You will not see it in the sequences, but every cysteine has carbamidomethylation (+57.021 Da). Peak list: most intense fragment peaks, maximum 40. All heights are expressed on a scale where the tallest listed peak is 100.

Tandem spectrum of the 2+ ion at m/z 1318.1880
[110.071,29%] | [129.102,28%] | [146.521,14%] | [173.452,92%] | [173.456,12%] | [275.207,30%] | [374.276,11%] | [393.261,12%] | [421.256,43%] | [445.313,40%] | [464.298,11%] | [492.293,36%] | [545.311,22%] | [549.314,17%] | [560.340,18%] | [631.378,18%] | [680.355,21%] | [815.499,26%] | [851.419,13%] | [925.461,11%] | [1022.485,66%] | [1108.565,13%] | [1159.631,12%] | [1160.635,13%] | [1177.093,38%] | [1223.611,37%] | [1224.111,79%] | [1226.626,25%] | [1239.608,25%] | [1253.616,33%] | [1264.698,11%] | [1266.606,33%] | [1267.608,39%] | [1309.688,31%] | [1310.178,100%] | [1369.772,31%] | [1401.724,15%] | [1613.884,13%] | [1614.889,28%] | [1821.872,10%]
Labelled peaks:
110.071 immonium H
129.102 y1-H2O+
275.207 y2+
374.276 y3+
393.261 a4+
421.256 b4+
445.313 y4+
464.298 a5+
492.293 b5+
549.314 b6+
560.340 y5+
631.378 y6+
680.355 b7+
815.499 y8+
851.419 b9+
1022.485 b11+
1159.631 y11+
1160.635 y11+ M+1
1266.606 b13+
1267.608 b13+ M+1
1369.772 y13+
1613.884 y15+
Rank 1: AIVHAGMGNGNPFPLTQDALADAVKK
How sure: very high, 99%
Precursor error: +1.0 ppm
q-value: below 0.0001
Observed mass: 2634.361 Da
Residues whose order the peaks leave open: A1-H4, G8-N9, G10-N11, P12-F13, P14-L15, T16-D18, A19-L20

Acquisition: The study covers Sulfurospirillum multivorans and Sulfurospirillum cavolei NBRC 109482. The sample: material: cells; extract: crude extract, short SDS gel cleanup. Digest: trypsin. Fragmentation by HCD; spectra measured on Orbitrap Fusion.